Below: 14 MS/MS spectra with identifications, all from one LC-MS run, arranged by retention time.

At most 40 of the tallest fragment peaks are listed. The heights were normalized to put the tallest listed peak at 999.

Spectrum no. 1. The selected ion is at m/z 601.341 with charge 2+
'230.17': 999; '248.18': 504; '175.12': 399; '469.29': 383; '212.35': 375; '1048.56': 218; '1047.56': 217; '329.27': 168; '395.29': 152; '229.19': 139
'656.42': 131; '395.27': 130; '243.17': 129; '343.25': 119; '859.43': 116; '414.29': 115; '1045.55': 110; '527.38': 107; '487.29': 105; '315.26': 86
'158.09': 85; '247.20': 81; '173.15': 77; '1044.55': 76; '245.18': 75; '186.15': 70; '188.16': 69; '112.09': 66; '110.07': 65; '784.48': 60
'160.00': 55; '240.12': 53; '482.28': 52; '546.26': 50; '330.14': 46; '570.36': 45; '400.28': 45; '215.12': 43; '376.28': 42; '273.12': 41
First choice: (+229.16)-IALEQAGDR (confidence 0.99)
Mods: a TMT 6/10/11-plex tag on the N-terminus; Molecular formula: C48[13C]4H89N14[15N]O17; Share of listed intensity explained: 41%; Cleavages seen: 6 of 8; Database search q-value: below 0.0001; Neutral mass: 1200.667 Da; Order not shown by the fragments: A6-D8
Explained peaks: [(175.12, "y1"), (546.26, "y5"), (859.43, "y8"), (343.25, "b1"), (414.29, "b2"), (527.38, "b3"), (656.42, "b4"), (784.48, "b5"), (158.09, "y1-17"), (273.12, "y2-17"), (330.14, "y3-17"), (315.26, "a1"), (112.09, "imm(R-17)"), (230.17, "intact tag")]

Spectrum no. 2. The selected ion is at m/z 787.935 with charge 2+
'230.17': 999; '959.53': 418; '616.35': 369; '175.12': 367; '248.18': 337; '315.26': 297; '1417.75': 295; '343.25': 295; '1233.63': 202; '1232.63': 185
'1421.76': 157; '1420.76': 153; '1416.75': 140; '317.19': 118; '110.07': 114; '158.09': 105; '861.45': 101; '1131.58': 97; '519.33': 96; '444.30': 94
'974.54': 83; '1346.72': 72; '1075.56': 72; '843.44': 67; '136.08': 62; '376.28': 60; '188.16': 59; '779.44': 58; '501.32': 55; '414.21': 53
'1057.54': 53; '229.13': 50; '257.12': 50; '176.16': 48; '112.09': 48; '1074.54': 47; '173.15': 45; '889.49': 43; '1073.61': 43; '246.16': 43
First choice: (+229.16)-GWGALSEAGSAIAR (confidence 0.85); (+229.16)-LTHEVYRGSQR (confidence 0.05)
More than one peptide fits the precursor and some of the fragments.
Mods: a TMT 6/10/11-plex tag on the N-terminus; Molecular formula: C66[13C]4H112N19[15N]O21; Share of listed intensity explained: 31%; Cleavages seen: 4 of 13; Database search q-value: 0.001; Organism: Synechococcus elongatus; Neutral mass: 1573.855 Da; Order not shown by the fragments: G1-A4, S6-I12
Explained peaks (top candidate): [(175.12, "y1"), (246.16, "y2"), (861.45, "y9"), (974.54, "y10"), (158.09, "y1-17"), (229.13, "y2-17"), (843.44, "y9-18"), (112.09, "imm(R-17)"), (230.17, "intact tag")]

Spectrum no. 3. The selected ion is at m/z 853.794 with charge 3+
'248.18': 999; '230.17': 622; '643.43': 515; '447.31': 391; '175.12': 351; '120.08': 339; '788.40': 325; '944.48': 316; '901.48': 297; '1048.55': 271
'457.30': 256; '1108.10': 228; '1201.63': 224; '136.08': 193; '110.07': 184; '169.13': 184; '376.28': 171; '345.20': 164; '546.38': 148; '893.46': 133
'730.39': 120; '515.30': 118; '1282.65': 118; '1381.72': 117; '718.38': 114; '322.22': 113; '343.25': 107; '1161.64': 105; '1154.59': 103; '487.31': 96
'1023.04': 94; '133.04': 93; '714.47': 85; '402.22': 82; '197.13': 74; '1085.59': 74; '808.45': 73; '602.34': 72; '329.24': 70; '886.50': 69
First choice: (+229.16)-DGLSGELFIVQARPETVQSQR (confidence 0.99)
Mods: a TMT 6/10/11-plex tag on the N-terminus; Molecular formula: C108[13C]4H184N31[15N]O36; Share of listed intensity explained: 51%; Cleavages seen: 12 of 20; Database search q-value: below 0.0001; Neutral mass: 2558.360 Da; Order not shown by the fragments: G5-E6, V10-R13, P14-E15, T16-Q18, S19-Q20
Explained peaks: [(175.12, "y1"), (718.38, "y6"), (944.48, "y8"), (886.50, "y15^2"), (1023.04, "y18^2"), (1108.10, "y20^2"), (345.20, "b1"), (402.22, "b2"), (515.30, "b3"), (602.34, "b4"), (788.40, "b6"), (901.48, "b7"), (1048.55, "b8"), (1161.64, "b9"), (808.45, "b13^2"), (1085.59, "b18^2"), (1154.59, "y10-17"), (1282.65, "y11-17"), (1381.72, "y12-17"), (487.31, "a3"), (120.08, "imm(F)"), (230.17, "intact tag")]

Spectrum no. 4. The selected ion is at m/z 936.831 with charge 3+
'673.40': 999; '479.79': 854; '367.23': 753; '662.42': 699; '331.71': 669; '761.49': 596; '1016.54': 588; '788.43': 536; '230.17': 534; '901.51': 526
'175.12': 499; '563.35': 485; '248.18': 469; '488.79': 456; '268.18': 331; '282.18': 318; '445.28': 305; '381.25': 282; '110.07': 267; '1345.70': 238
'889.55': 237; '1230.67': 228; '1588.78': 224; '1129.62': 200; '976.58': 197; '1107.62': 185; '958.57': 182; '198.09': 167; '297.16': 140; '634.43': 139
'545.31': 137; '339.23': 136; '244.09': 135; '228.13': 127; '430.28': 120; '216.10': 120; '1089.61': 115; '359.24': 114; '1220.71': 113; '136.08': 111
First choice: (+229.16)-HPVVVQSMINEDTLDIDGSVAAIR (confidence 0.99)
Mods: a TMT 6/10/11-plex tag on the N-terminus; Molecular formula: C118[13C]4H203N32[15N]O40S; Share of listed intensity explained: 92%; Cleavages seen: 18 of 23; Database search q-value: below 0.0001; Organism: Synechococcus elongatus; Neutral mass: 2807.471 Da; Order not shown by the fragments: P2-V3, N10-E11, G18-V20, A22-I23
Explained peaks: [(175.12, "y1"), (359.24, "y3"), (430.28, "y4"), (673.40, "y7"), (788.43, "y8"), (901.51, "y9"), (1016.54, "y10"), (1129.62, "y11"), (1230.67, "y12"), (1345.70, "y13"), (1588.78, "y15"), (367.23, "b1"), (563.35, "b3"), (282.18, "b3^2"), (662.42, "b4"), (331.71, "b4^2"), (761.49, "b5"), (381.25, "b5^2"), (889.55, "b6"), (445.28, "b6^2"), (976.58, "b7"), (488.79, "b7^2"), (1107.62, "b8"), (1220.71, "b9"), (958.57, "b7-18"), (479.79, "b7-18^2"), (1089.61, "b8-18"), (545.31, "b8-18^2"), (339.23, "a1"), (634.43, "a4"), (198.09, "int(QS-18)"), (216.10, "int(QS)"), (228.13, "int(VQ)"), (244.09, "int(NE)"), (110.07, "imm(H)"), (230.17, "intact tag")]

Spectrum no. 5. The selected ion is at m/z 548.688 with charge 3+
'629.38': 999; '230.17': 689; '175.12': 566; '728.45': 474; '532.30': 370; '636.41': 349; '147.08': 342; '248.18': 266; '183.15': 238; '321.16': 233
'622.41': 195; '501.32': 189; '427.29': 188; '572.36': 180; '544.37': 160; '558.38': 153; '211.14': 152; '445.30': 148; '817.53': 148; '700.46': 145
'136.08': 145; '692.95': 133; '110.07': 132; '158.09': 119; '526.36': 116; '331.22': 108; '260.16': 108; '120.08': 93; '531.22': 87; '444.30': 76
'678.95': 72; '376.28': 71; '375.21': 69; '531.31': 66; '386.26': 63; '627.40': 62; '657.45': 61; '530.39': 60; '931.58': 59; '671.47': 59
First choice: (+229.16)-TIGAGVVSK(+229.16)ILQ (confidence 0.99)
Mods: a TMT 6/10/11-plex tag on the N-terminus and a TMT 6/10/11-plex tag on K9; Molecular formula: C69[13C]8H136N16[15N]2O20; Share of listed intensity explained: 56%; Cleavages seen: 10 of 11; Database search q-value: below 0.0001; Organism: Synechococcus elongatus; Neutral mass: 1643.042 Da; Order not shown by the fragments: S8-K9
Explained peaks: [(147.08, "y1"), (260.16, "y2"), (817.53, "y5"), (331.22, "b1"), (444.30, "b2"), (501.32, "b3"), (572.36, "b4"), (629.38, "b5"), (728.45, "b6"), (636.41, "b9^2"), (692.95, "b10^2"), (627.40, "b9-18^2"), (544.37, "a4"), (700.46, "a6"), (558.38, "int(SK(+229.16)I)"), (657.45, "int(VSK(+229.16)I)"), (671.47, "int(SK(+229.16)IL)"), (230.17, "intact tag")]

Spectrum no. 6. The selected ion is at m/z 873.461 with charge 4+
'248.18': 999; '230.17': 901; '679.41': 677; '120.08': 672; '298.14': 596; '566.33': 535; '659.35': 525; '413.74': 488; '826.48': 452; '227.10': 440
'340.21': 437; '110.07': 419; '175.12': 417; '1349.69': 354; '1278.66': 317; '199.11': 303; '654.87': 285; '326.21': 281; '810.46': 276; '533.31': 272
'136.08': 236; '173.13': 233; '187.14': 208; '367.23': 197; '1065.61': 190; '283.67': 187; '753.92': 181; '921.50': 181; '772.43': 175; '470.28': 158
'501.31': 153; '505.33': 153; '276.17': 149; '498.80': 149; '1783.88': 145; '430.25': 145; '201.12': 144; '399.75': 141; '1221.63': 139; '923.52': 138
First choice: (+229.16)-HAGAIFLGSLTPEAIGDYVAGPNHTLPTSGAAR (confidence 0.90)
Mods: a TMT 6/10/11-plex tag on the N-terminus; Molecular formula: C153[13C]4H245N42[15N]O47; Share of listed intensity explained: 75%; Cleavages seen: 13 of 32; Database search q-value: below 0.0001; Organism: Synechococcus sp.; Neutral mass: 3489.815 Da; Order not shown by the fragments: A2-A4, S9-I15, G16-V19, P22-T25, P27-A32
Explained peaks: [(175.12, "y1"), (659.35, "y7"), (772.43, "y8"), (1221.63, "y12"), (1278.66, "y13"), (1349.69, "y14"), (1783.88, "y18"), (367.23, "b1"), (566.33, "b4"), (283.67, "b4^2"), (679.41, "b5"), (340.21, "b5^2"), (826.48, "b6"), (413.74, "b6^2"), (470.28, "b7^2"), (498.80, "b8^2"), (1065.61, "b9-18"), (533.31, "b9-18^2"), (173.13, "int(SL-28)"), (199.11, "int(TP)"), (201.12, "int(SL)"), (227.10, "int(PE)"), (298.14, "int(PEA)"), (110.07, "imm(H)"), (120.08, "imm(F)"), (136.08, "imm(Y)"), (230.17, "intact tag")]

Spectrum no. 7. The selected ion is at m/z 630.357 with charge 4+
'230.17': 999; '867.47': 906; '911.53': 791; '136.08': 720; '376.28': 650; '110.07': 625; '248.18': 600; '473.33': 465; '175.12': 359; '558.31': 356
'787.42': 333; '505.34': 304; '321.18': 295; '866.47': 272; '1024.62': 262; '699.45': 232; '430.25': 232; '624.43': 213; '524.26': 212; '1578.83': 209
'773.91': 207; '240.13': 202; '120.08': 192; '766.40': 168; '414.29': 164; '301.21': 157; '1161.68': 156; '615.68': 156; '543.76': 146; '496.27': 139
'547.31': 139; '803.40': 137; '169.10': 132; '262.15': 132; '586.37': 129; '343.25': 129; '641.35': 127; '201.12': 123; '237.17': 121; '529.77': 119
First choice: (+229.16)-AEQTQLAPAAFHLPDLVAIQR (confidence 0.99)
Mods: a TMT 6/10/11-plex tag on the N-terminus; Molecular formula: C111[13C]4H185N30[15N]O32; Share of listed intensity explained: 45%; Cleavages seen: 10 of 20; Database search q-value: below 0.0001; Neutral mass: 2517.399 Da; Order not shown by the fragments: T4-Q5, L6-F11, P14-D15, V17-Q20
Explained peaks: [(175.12, "y1"), (586.37, "y5"), (699.45, "y6"), (911.53, "y8"), (1024.62, "y9"), (1161.68, "y10"), (301.21, "b1"), (430.25, "b2"), (558.31, "b3"), (787.42, "b5"), (641.35, "b4-18"), (240.13, "int(APA)"), (524.26, "int(PAAFH)"), (110.07, "imm(H)"), (120.08, "imm(F)"), (230.17, "intact tag")]

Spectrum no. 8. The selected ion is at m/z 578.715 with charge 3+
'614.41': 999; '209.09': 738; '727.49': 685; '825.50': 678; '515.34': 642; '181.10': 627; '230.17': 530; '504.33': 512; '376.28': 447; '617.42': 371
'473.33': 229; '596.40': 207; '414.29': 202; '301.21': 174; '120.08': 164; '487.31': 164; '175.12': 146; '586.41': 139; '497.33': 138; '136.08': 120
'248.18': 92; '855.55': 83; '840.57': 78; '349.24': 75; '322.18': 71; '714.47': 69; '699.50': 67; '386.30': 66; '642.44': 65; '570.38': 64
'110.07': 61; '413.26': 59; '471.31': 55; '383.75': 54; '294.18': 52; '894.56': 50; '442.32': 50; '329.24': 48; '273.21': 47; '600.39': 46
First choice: (+229.16)-VLLSVNIPPVPK(+229.16) (confidence 0.90)
Mods: a TMT 6/10/11-plex tag on the N-terminus and a TMT 6/10/11-plex tag on K12; Molecular formula: C77[13C]8H146N16[15N]2O19; Share of listed intensity explained: 16%; Cleavages seen: 7 of 11; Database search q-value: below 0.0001; Organism: Synechococcus elongatus; Neutral mass: 1733.123 Da; Order not shown by the fragments: L3-S4, V5-N6, P8-V10
Explained peaks: [(376.28, "y1"), (473.33, "y2"), (383.75, "y5^2"), (329.24, "b1"), (442.32, "b2"), (642.44, "b4"), (855.55, "b6"), (230.17, "intact tag")]

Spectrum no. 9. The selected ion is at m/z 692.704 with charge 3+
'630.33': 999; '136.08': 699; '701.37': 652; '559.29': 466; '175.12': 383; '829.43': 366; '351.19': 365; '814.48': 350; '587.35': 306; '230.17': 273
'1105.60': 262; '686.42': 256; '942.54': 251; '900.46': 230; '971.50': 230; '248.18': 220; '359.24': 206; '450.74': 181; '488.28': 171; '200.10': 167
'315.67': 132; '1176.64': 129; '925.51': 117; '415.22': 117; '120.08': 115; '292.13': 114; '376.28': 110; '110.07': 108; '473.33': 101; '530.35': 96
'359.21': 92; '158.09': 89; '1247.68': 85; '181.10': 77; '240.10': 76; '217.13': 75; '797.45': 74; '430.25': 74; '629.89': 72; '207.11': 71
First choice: (+229.16)-EAEAAQAAYQQVVEALR (confidence 0.99)
Mods: a TMT 6/10/11-plex tag on the N-terminus; Molecular formula: C87[13C]4H147N24[15N]O30; Share of listed intensity explained: 79%; Cleavages seen: 15 of 16; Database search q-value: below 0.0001; Neutral mass: 2075.090 Da; Order not shown by the fragments: A15-L16
Explained peaks: [(175.12, "y1"), (359.24, "y3"), (488.28, "y4"), (587.35, "y5"), (686.42, "y6"), (814.48, "y7"), (942.54, "y8"), (1105.60, "y9"), (1176.64, "y10"), (1247.68, "y11"), (359.21, "b1"), (430.25, "b2"), (559.29, "b3"), (630.33, "b4"), (701.37, "b5"), (829.43, "b6"), (900.46, "b7"), (971.50, "b8"), (158.09, "y1-17"), (797.45, "y7-17"), (925.51, "y8-17"), (200.10, "int(AQ)"), (292.13, "int(YQ)"), (136.08, "imm(Y)"), (230.17, "intact tag")]

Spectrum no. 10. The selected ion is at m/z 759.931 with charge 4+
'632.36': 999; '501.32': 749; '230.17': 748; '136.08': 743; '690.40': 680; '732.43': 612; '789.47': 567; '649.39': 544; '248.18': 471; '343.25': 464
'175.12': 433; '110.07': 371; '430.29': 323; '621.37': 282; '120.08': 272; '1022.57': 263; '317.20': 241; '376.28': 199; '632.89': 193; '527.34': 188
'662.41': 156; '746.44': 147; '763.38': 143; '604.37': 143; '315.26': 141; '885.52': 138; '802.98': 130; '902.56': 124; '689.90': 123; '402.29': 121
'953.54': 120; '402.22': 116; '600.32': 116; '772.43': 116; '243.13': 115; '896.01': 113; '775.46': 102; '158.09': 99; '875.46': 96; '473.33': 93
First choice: (+229.16)-IPSYVLETNGEILDIK(+229.16)GDYALVR (confidence 0.99)
Mods: a TMT 6/10/11-plex tag on the N-terminus and a TMT 6/10/11-plex tag on K16; Molecular formula: C133[13C]8H228N30[15N]2O41; Share of listed intensity explained: 44%; Cleavages seen: 11 of 22; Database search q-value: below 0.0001; Organism: Synechococcus elongatus; Neutral mass: 3035.695 Da; Order not shown by the fragments: P2-S3, E7-N9, G10-E11, D14-D18, Y19-V22
Explained peaks: [(175.12, "y1"), (621.37, "y5"), (689.90, "y10^2"), (746.44, "y11^2"), (802.98, "y12^2"), (896.01, "y14^2"), (343.25, "b1"), (527.34, "b3"), (690.40, "b4"), (789.47, "b5"), (902.56, "b6"), (158.09, "y1-17"), (315.26, "a1"), (662.41, "a4"), (136.08, "imm(Y)"), (230.17, "intact tag")]

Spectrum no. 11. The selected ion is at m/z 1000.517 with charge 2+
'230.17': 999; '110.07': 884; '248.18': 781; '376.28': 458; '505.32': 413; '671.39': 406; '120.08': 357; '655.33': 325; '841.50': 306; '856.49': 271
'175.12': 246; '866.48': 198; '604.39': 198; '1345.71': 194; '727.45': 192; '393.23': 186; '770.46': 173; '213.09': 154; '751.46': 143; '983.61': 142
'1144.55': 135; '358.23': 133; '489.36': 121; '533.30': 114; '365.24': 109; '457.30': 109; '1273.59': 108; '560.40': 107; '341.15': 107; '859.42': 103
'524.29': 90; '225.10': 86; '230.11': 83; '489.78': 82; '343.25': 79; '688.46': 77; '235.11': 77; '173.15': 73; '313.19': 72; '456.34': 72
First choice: (+229.16)-YFDFGLGDEPTQILR (confidence 0.90)
Mods: a TMT 6/10/11-plex tag on the N-terminus; Molecular formula: C90[13C]4H139N20[15N]O27; Share of listed intensity explained: 36%; Cleavages seen: 6 of 14; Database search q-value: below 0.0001; Organism: Synechococcus elongatus; Neutral mass: 1999.019 Da; Order not shown by the fragments: F2-D3, F4-G5, L6-D8, P10-L14
Explained peaks: [(175.12, "y1"), (727.45, "y6"), (856.49, "y7"), (1345.71, "y12"), (393.23, "b1"), (655.33, "b3"), (859.42, "b5"), (1144.55, "b8"), (1273.59, "b9"), (365.24, "a1"), (120.08, "imm(F)"), (230.17, "intact tag")]

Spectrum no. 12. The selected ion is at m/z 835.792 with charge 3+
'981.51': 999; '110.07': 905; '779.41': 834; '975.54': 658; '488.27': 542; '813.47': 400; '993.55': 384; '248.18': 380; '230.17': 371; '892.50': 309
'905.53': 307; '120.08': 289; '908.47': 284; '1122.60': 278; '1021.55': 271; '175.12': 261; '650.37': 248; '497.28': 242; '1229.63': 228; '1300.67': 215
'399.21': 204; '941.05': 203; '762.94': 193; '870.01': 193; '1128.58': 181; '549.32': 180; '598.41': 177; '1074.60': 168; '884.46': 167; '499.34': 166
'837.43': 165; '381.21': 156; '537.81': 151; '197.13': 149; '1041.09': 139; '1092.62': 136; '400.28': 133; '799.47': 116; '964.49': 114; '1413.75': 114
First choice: (+229.16)-TFATELTVLATFPGSVLEHSR (confidence 0.99)
Mods: a TMT 6/10/11-plex tag on the N-terminus; Molecular formula: C111[13C]4H182N27[15N]O34; Share of listed intensity explained: 62%; Cleavages seen: 14 of 20; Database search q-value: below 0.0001; Organism: Synechococcus sp.; Neutral mass: 2504.354 Da; Order not shown by the fragments: T1-A3, G14-E18
Explained peaks: [(175.12, "y1"), (399.21, "y3"), (884.46, "y8"), (981.51, "y9"), (1128.58, "y10"), (1229.63, "y11"), (1300.67, "y12"), (1413.75, "y13"), (549.32, "b3"), (650.37, "b4"), (779.41, "b5"), (892.50, "b6"), (993.55, "b7"), (1092.62, "b8"), (1122.60, "b19^2"), (964.49, "y9-17"), (975.54, "b7-18"), (1074.60, "b8-18"), (110.07, "imm(H)"), (120.08, "imm(F)"), (230.17, "intact tag")]

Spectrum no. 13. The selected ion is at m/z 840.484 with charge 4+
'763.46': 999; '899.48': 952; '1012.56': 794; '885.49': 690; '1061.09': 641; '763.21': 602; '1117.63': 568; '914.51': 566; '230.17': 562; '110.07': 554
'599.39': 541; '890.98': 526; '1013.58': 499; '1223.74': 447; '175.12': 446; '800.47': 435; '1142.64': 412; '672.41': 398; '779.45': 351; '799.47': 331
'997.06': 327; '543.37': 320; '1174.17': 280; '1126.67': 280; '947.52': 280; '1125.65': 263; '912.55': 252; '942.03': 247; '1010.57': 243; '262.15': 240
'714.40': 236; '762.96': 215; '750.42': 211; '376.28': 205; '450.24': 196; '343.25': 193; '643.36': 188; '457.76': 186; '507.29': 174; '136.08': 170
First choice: (+229.16)-QGVEAAGGLLIQVLPQAARDPELVSLLESR (confidence 0.90)
Mods: a TMT 6/10/11-plex tag on the N-terminus; Molecular formula: C145[13C]4H253N40[15N]O46; Share of listed intensity explained: 42%; Cleavages seen: 12 of 29; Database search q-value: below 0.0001; Organism: Synechococcus elongatus; Neutral mass: 3357.907 Da; Order not shown by the fragments: Q1-E4, A6-G8, P15-D20, P21-E28
Explained peaks: [(175.12, "y1"), (262.15, "y2"), (1142.64, "y10"), (890.98, "y16^2"), (947.52, "y17^2"), (997.06, "y18^2"), (1061.09, "y19^2"), (1117.63, "y20^2"), (1174.17, "y21^2"), (643.36, "b4"), (714.40, "b5"), (899.48, "b8"), (1012.56, "b9"), (1125.65, "b10"), (230.17, "intact tag")]

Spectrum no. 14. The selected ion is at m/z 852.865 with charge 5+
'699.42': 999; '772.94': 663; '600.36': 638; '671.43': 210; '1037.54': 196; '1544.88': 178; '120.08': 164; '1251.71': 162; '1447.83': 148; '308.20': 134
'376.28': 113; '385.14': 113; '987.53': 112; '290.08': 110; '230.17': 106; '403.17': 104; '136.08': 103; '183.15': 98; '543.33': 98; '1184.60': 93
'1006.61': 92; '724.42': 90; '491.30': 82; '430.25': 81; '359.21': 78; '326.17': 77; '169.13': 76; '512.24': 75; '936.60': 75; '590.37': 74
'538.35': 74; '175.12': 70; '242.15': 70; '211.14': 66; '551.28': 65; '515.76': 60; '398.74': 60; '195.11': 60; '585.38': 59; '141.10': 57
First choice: (+229.16)-EALGVPPLPLDADQTAALC(+57.02)ELLQAPPVGEEATLLHLLR (confidence 0.90)
Mods: a TMT 6/10/11-plex tag on the N-terminus and carbamidomethylation on C19; Molecular formula: C188[13C]4H316N47[15N]O58S; Share of listed intensity explained: 76%; Cleavages seen: 12 of 37; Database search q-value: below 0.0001; Organism: Synechococcus elongatus; Neutral mass: 4259.289 Da; Order not shown by the fragments: P6-L8, P9-A24, P26-V27, G28-E30, A31-L34, H35-L37
Explained peaks: [(175.12, "y1"), (538.35, "y4"), (936.60, "y8"), (1251.71, "y11"), (1447.83, "y13"), (724.42, "y13^2"), (1544.88, "y14"), (772.94, "y14^2"), (359.21, "b1"), (430.25, "b2"), (543.33, "b3"), (600.36, "b4"), (699.42, "b5"), (1006.61, "b8"), (671.43, "a5"), (183.15, "int(PL-28)"), (195.11, "int(PP)"), (211.14, "int(PL)"), (242.15, "int(LQ)"), (290.08, "int(C(+57.02)E)"), (308.20, "int(PPL)"), (326.17, "int(PLD)"), (403.17, "int(LC(+57.02)E)"), (512.24, "int(PLDAD)"), (230.17, "intact tag")]

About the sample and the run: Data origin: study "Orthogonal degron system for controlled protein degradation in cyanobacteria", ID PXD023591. Sample species: Synechococcus elongatus PCC 7942 = FACHB-805. The study installs and optimizes an orthogonal degron system for inducible, controlled protein degradation in the cyanobacterium Synechococcus elongatus PCC 7942. Proteome-wide effects were assessed by TMT-labelled quantitative proteomics comparing uninduced cultures with cultures induced for 2 h and 4 h, three replicates each, all multiplexed in one run. Sample details: strain: PCC 7942; method: TMT labelling, nanoLC-MS/MS Q Exactive HF-X, HCD DDA; mixed conditions: uninduced, 2 h induced, 4 h induced degron system (3 replicates each). Proteins were digested with trypsin.